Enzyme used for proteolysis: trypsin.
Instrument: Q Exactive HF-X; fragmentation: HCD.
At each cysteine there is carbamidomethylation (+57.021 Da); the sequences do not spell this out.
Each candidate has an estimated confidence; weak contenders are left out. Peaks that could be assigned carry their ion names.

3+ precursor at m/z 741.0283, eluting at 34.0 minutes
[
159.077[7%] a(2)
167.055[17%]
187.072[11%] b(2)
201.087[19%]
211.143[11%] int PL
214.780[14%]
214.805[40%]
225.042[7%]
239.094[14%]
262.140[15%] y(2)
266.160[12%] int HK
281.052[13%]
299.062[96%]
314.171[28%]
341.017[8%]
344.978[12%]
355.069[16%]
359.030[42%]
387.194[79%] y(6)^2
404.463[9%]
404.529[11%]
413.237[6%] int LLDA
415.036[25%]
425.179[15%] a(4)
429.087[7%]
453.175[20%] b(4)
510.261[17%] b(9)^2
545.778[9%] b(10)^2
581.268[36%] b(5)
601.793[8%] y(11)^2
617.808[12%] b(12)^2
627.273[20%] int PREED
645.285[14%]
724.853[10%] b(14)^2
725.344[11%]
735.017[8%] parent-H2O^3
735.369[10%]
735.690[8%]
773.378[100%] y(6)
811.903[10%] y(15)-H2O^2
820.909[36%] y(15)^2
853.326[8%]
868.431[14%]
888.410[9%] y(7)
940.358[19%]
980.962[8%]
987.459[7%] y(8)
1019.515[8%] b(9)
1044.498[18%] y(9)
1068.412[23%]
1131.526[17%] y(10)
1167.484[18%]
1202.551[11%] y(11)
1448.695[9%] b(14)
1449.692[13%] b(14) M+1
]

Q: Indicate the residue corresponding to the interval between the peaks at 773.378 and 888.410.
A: The spacing of 115.032 matches aspartate (D), whose residue mass is 115.027.

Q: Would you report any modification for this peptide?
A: No, none.

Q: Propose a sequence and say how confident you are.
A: GEEHKPLLDASGVDPREEDK [99%]

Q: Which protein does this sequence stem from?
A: Cell division control protein 48 (CDC48, P25694), residues 2 to 21.

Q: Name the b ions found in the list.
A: b2, b4, b5, b9, b10, b12 and b14.